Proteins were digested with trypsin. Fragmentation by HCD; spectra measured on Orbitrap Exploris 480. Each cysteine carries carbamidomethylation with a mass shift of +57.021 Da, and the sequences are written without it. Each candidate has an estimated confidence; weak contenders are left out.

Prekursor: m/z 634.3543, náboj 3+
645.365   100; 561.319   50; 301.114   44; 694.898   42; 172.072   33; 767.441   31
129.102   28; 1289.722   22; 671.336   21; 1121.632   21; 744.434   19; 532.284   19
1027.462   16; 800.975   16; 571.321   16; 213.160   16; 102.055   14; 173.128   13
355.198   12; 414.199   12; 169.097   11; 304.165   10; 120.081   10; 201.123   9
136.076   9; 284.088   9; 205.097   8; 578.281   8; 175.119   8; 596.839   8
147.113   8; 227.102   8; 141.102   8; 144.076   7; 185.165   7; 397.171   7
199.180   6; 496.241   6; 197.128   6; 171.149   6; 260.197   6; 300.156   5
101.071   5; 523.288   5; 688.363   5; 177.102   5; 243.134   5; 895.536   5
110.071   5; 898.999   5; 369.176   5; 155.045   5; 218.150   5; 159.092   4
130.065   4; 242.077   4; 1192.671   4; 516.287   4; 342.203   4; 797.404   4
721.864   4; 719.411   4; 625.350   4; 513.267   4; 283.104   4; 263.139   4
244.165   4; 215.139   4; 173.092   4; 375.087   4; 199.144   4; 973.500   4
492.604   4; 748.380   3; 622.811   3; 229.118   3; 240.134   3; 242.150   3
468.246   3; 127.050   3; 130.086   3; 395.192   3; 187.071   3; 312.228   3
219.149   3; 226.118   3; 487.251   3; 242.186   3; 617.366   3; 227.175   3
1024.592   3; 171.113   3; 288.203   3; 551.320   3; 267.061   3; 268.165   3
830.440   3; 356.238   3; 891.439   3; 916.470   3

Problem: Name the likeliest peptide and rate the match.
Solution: NGELVVPAPEKPVPQGAAK - very high

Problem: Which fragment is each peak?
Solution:
101.07 Q immonium
102.06 E immonium
129.10 y1-H2O
130.09 y1-NH3
141.10 PA-CO internal
144.08 a2
147.11 y1
155.05 b2-NH3
169.10 PA internal
171.15 VV-CO internal
172.07 b2
185.17 LV-CO internal
187.07 GE internal
197.13 VP internal
199.14 VV internal
201.12 y2-NH3
213.16 LV internal
215.14 EL-CO internal
218.15 y2
226.12 PQ internal
227.10 PE internal
243.13 EL internal
268.17 VPA internal
283.10 b3-H2O
284.09 b3-NH3
300.16 GEL internal
301.11 b3
312.23 LVV internal
342.20 ELV internal
355.20 PEK internal
395.19 PAPE internal
397.17 b4-NH3
414.20 b4
496.24 b5-NH3
513.27 b5
523.29 PAPEK internal
551.32 PEKPV internal
561.32 y11^2
571.32 y6
596.84 y12^2
645.37 y13^2
694.90 y14^2
744.43 y15^2
767.44 y8
800.98 y16^2
895.54 y9
1121.63 y11
1192.67 y12
1289.72 y13

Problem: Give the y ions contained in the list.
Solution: y1, y2, y6, y8, y9, y11, y12, y13, y14, y15 and y16.

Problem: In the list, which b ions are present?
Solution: b2, b3, b4 and b5.